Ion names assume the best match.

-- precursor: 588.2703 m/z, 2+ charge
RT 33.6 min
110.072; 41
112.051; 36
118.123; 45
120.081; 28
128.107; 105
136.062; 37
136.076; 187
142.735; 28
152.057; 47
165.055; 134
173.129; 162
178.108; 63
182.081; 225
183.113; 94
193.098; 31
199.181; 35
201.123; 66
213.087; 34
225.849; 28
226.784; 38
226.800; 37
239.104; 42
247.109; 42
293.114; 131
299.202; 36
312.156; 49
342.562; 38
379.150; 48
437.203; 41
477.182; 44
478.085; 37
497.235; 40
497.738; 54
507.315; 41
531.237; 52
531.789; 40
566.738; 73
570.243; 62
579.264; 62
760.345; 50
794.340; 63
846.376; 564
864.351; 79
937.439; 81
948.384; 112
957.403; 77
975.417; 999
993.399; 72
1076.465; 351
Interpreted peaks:
182.081,y1 +Y
239.104,y2 +G
846.376,y7
975.417,y8 +E
1076.465,y9 +T
201.123,b2 +VT
937.439,b8
497.738,b9^2+ +G
957.403,y8-18
183.113,b2-18
312.156,b3-18
173.129,a2
579.264,prec-18^2+
136.076,imm(Y)
Call: VTESSRNYGY
Confidence: secure, 99%
Mods: none
Chemical formula: C50H74N14O19
Calculated monoisotopic mass: 1174.5255 Da
Explained intensity: 62%
Cleavages seen: 5 of 9
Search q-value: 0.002
Taxon: Homo sapiens
Residues the ladder does not order: S4-Y8

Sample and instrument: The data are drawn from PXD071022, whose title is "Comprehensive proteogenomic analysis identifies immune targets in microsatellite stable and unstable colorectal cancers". Organism: Homo sapiens. Recorded for this sample: material: primary tumor tissue (rectum); clinical group: rectum adenocarcinoma; extract: HLA class I peptides (W6/32 immunoprecipitation). Enzyme field: none; sample not digested. The instrument in this experiment was Orbitrap Ascend.